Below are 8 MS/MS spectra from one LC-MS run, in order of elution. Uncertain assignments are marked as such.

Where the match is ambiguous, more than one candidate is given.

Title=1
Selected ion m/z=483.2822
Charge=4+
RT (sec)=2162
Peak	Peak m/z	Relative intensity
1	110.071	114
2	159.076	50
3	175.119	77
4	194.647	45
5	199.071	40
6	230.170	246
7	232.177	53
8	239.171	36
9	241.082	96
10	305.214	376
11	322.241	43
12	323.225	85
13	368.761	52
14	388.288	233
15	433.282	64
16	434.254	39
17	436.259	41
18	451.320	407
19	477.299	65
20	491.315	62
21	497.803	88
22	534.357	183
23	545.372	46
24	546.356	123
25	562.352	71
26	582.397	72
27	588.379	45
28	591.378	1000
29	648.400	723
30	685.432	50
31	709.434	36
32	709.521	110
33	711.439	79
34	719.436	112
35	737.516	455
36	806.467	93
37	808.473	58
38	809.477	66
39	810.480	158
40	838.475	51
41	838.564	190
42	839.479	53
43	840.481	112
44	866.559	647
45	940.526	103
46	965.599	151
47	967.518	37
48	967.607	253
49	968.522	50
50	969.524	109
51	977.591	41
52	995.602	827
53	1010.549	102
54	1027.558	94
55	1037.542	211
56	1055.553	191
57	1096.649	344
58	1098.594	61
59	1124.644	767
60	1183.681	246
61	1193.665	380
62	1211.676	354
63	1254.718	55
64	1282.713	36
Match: [TMTpro]-K[TMTpro]EEESAGGT[Dehydrated]K[TMTpro] [90%]
Mods: a TMTpro tag on the N-terminus, a TMTpro tag on K1, dehydration on T9 and a TMTpro tag on K10; Mass error: +0.4 ppm; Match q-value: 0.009; Protein's organism: Mus musculus; Observed mass: 1929.100 Da
Assigned peaks: 159.076 internal-SA; 305.214 whole tag; 451.320 y1; 534.357 y2; 591.378 y3; 648.400 y4; 709.521 a1; 719.436 y5; 737.516 b1; 806.467 y6; 838.564 a2; 866.559 b2; 967.607 a3; 977.591 b3-H2O; 995.602 b3; 1096.649 a4; 1124.644 b4; 1183.681 a5; 1193.665 b5-H2O; 1211.676 b5; 1254.718 a6; 1282.713 b6

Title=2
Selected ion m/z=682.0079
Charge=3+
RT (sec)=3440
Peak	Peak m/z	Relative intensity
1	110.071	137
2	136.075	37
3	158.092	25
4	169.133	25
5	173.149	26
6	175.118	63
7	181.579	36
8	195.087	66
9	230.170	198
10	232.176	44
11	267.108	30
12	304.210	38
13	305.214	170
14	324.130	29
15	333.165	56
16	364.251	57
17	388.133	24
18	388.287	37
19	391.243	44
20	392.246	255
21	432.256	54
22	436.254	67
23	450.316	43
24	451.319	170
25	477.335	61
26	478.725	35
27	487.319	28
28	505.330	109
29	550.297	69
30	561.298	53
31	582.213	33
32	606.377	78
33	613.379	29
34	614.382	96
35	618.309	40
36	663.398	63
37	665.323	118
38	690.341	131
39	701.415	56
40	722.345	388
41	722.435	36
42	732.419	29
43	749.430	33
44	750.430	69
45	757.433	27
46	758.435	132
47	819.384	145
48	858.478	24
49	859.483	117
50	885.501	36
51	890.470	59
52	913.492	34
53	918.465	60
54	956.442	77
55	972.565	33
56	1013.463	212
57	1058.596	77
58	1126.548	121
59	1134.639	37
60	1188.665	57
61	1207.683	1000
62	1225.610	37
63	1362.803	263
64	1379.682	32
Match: [TMTpro]-MNN[Deamidated]GPVLGHEEEVGTR [99%]
Mods: a TMTpro tag on the N-terminus and deamidation on N3; Mass error: +0.1 ppm; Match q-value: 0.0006; Protein's organism: Mus musculus; Observed mass: 2043.002 Da
Assigned peaks: 110.071 immonium H; 158.092 y1-NH3; 175.118 y1; 305.214 whole tag; 324.130 internal-GHE; 388.133 internal-EEE; 432.256 y4; 436.254 b1; 478.725 y8^2+; 550.297 b2; 561.298 y5; 665.323 b3; 690.341 y6; 722.345 b4; 890.470 a6; 918.465 b6; 956.442 y8; 1013.463 y9; 1126.548 y10; 1379.682 y13

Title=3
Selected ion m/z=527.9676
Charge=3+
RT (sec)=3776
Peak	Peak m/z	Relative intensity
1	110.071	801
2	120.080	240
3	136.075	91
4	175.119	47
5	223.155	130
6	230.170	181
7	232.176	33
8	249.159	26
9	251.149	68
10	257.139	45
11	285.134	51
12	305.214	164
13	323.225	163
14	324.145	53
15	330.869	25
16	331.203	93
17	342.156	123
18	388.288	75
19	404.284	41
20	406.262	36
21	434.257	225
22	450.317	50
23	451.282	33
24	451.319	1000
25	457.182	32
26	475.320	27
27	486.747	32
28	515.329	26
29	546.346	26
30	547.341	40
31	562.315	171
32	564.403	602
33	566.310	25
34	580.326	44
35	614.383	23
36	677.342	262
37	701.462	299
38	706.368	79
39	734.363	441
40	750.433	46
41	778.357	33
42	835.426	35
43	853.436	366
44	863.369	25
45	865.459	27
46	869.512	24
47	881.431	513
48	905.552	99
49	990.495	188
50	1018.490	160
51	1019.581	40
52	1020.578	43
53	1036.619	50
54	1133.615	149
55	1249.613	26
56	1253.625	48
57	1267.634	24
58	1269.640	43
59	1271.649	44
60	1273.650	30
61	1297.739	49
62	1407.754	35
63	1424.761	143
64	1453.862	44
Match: [TMTpro]-EQN[Deamidated]GFHIK[TMTpro] [99%]
Mods: a TMTpro tag on the N-terminus, deamidation on N3 and a TMTpro tag on K8; Mass error: +0.1 ppm; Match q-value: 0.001; Protein's organism: Mus musculus; Observed mass: 1580.881 Da
Assigned peaks: 110.071 immonium H; 120.080 immonium F; 223.155 internal-HI-CO; 251.149 internal-HI; 257.139 internal-FH-CO; 285.134 internal-FH; 305.214 whole tag; 342.156 internal-GFH; 406.262 a1; 434.257 b1; 451.319 y1; 457.182 internal-N[Deamidated]GFH; 562.315 b2; 564.403 y2; 566.310 y7-NH3^2+; 677.342 b3; 701.462 y3; 706.368 a4; 734.363 b4; 853.436 a5; 881.431 b5; 905.552 y5; 990.495 a6; 1018.490 b6; 1020.578 y6

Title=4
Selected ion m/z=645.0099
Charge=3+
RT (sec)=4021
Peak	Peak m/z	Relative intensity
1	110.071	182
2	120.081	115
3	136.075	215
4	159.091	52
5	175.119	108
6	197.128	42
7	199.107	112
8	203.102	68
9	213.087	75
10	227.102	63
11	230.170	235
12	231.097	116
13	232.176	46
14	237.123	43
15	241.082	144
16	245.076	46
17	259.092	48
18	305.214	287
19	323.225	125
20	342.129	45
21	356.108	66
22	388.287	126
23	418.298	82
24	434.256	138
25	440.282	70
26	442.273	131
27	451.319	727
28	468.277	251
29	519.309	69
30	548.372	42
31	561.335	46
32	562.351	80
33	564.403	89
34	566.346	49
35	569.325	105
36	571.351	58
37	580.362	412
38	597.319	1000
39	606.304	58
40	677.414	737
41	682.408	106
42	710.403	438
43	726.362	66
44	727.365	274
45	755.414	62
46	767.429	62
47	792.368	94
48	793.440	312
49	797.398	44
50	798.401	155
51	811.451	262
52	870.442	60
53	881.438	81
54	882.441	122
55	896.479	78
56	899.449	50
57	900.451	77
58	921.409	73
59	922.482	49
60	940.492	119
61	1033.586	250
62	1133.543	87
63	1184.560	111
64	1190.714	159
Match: [TMTpro]-YEITEEDAPEK[TMTpro] picked at isotope +1 [99%]
Mods: a TMTpro tag on the N-terminus and a TMTpro tag on K11; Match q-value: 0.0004; Protein's organism: Mus musculus; Observed mass: 1932.008 Da (M+1 peak)
Assigned peaks: 136.075 immonium Y; 199.107 internal-PE-CO; 203.102 internal-TE-CO; 213.087 internal-TE-H2O; 227.102 internal-PE; 231.097 internal-TE; 241.082 internal-EE-H2O; 245.076 internal-ED; 259.092 internal-EE; 305.214 whole tag; 440.282 a1; 451.319 y1; 468.277 b1; 562.351 y2-H2O; 569.325 a2; 580.362 y2; 597.319 b2; 677.414 y3; 682.408 a3; 710.403 b3; 793.440 b4-H2O; 811.451 b4; 922.482 b5-H2O; 940.492 b5; 1184.560 b7

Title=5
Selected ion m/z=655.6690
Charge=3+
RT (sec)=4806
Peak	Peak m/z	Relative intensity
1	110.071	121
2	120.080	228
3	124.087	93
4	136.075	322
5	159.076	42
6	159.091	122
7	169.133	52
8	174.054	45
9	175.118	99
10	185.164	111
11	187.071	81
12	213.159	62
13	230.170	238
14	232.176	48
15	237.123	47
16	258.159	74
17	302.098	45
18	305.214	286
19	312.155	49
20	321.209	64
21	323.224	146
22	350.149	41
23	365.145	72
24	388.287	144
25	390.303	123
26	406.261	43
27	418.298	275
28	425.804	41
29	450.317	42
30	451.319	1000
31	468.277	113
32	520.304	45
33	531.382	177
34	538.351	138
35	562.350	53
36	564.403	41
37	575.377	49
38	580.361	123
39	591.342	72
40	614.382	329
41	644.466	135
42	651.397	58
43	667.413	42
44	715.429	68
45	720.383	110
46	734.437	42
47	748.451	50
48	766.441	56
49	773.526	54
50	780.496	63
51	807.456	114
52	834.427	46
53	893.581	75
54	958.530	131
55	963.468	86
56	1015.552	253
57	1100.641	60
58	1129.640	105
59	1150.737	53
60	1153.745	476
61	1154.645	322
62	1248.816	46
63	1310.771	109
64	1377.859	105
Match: VLNSYWVGEDSTYK[TMTpro] [70%]
Observed mass: 1963.985 Da
Assigned peaks: 136.075 immonium Y; 159.091 immonium W; 185.164 a2; 213.159 b2; 302.098 internal-GED; 305.214 whole tag; 365.145 internal-NSY; 451.319 y1; 614.382 y2; 715.429 y3

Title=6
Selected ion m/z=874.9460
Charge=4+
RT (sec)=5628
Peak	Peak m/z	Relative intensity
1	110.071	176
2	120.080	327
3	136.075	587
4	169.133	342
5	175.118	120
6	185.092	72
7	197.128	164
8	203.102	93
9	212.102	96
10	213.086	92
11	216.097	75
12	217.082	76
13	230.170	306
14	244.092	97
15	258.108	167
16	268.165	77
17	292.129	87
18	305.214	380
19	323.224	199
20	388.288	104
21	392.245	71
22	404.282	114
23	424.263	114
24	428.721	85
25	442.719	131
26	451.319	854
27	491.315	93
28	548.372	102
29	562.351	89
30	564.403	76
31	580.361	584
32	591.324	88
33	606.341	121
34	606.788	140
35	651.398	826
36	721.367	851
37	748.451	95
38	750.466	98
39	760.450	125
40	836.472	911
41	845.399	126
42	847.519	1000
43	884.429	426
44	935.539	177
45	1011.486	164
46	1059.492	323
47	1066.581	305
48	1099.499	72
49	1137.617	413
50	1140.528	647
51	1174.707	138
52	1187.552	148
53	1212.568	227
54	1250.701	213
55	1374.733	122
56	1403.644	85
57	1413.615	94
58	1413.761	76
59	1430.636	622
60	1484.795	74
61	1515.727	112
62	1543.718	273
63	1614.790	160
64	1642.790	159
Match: TTEELDRVDQNELVSASESQTGFLPVAEK[TMTpro] [90%]
Mods: a TMTpro tag on K29; Mass error: +0.2 ppm; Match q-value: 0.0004; Protein's organism: Mus musculus; Observed mass: 3495.755 Da
Assigned peaks: 120.080 immonium F; 185.092 b2-H2O; 203.102 b2; 268.165 internal-PVA; 305.214 whole tag; 424.263 y5^2+; 451.319 y1; 562.351 y2-H2O; 580.361 y2; 651.398 y3; 750.466 y4; 845.399 b7; 847.519 y5; 1059.492 b9; 1187.552 b10; 1413.615 b12-NH3; 1430.636 b12; 1515.727 a13; 1543.718 b13; 1614.790 a14; 1642.790 b14

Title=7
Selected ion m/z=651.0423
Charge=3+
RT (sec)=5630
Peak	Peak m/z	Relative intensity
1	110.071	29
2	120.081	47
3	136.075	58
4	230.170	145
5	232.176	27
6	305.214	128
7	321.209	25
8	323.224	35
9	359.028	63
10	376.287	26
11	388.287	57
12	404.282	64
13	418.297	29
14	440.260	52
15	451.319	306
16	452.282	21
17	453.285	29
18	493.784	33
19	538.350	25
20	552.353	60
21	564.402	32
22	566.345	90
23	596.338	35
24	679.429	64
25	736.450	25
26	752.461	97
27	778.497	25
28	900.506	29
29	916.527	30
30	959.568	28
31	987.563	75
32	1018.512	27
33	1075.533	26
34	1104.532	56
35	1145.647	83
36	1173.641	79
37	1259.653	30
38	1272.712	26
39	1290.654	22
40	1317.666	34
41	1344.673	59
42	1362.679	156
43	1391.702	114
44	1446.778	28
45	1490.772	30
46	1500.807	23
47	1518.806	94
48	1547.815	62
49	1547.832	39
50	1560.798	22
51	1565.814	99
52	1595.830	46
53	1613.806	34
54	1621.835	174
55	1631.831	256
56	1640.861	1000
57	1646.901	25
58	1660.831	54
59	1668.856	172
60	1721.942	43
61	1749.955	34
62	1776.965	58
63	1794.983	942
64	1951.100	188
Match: [TMTpro]-VTGTLQFGELQK[TMTpro], carrying a sodium ion in place of a proton (+21.982 Da) at an undetermined site [35%]; alternatively [TMTpro]-VM[Oxidation]DFFRRIDK[TMTpro] [5%]
Different peptides fit this precursor.
Observed mass: 1950.105 Da
Assigned peaks (top candidate): 120.081 immonium F; 305.214 whole tag; 376.287 a1; 404.282 b1; 451.319 y1; 900.506 y5; 1259.653 b9; 1446.778 y10; 1500.807 b11; 1547.832 y11; 1951.100 parent

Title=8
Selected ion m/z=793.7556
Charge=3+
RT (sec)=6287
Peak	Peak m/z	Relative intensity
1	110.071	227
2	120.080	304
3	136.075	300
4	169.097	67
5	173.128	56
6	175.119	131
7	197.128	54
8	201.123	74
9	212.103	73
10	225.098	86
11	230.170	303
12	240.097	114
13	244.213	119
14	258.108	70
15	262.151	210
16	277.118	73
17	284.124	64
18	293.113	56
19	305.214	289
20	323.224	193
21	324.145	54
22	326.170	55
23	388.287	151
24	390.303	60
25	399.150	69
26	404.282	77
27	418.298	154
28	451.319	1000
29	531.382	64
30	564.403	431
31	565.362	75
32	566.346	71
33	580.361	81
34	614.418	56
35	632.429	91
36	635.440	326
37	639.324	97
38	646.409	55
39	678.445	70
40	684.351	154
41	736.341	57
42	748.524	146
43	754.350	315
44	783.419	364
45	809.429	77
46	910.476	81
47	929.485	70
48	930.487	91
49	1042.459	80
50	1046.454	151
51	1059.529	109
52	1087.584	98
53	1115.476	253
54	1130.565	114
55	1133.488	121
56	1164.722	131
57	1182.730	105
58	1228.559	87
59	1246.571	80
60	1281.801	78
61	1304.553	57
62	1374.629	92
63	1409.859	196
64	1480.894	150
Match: HSFGPLDYESLQQELALK[TMTpro] [99%]
Mods: a TMTpro tag on K18; Mass error: +0.3 ppm; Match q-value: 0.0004; Protein's organism: Mus musculus; Observed mass: 2378.245 Da
Assigned peaks: 110.071 immonium H; 120.080 immonium F; 136.075 immonium Y; 173.128 internal-SL-CO; 201.123 internal-SL; 225.098 b2; 240.097 internal-QE-H2O; 258.108 internal-QE; 293.113 internal-YE; 305.214 whole tag; 326.170 internal-PLD; 451.319 y1; 564.403 y2; 635.440 y3; 639.324 b6; 736.341 b7-H2O; 748.524 y4; 754.350 b7; 1046.454 b9; 1115.476 b10-H2O; 1133.488 b10; 1228.559 b11-H2O; 1246.571 b11; 1374.629 b12

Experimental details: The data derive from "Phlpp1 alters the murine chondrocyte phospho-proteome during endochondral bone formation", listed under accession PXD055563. The sample was taken from Mus musculus. enzyme=trypsin. The instrument used was Orbitrap Fusion Lumos.